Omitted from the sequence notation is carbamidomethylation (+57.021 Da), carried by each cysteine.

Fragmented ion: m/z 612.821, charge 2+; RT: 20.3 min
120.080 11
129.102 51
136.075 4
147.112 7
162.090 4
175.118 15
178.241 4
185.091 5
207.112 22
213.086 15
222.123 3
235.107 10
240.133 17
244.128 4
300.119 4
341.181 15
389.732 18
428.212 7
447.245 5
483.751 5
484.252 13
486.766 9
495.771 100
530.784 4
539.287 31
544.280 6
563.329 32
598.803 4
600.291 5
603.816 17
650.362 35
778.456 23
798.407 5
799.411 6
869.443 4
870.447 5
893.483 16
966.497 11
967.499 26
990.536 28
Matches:
#1 FSPDKSPYKR | 99%
PTMs: none
Chemical formula: C56H85N15O16
Theoretical neutral mass: 1223.6299 Da
Share of listed intensity explained: 70%
Observed mass: 1223.627 Da
Order not fixed by the main ion series: P7-K9
Marked peaks:
495.771  y8++
650.362  y5
563.329  y4
539.287  y9++
990.536  y8
778.456  y6
207.112  a2
389.732  y6++
603.816  p-H2O++
893.483  y7
175.118  y1
213.086  int. PD
341.181  int. PDK
120.080  immonium F
235.107  b2
486.766  y8-H2O++
428.212  int. SPDK
447.245  y7++
185.091  int. SP
244.128  int. DK
300.119  int. SPD
136.075  immonium Y

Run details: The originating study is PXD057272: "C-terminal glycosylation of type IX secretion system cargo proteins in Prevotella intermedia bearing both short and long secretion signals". Sample species: Prevotella intermedia ATCC 25611 = DSM 20706. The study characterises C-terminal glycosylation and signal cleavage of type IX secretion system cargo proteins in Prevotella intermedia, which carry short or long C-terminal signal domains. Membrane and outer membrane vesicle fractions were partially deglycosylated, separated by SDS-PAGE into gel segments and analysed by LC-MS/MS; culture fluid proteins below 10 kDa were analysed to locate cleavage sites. Experimental condition: strain: ATCC 25611; medium: brain-heart infusion and tryptic soy broth with hemin, vitamin K and cysteine; time: 24 h growth. Digestion was done with trypsin. Measured on Orbitrap Fusion Lumos.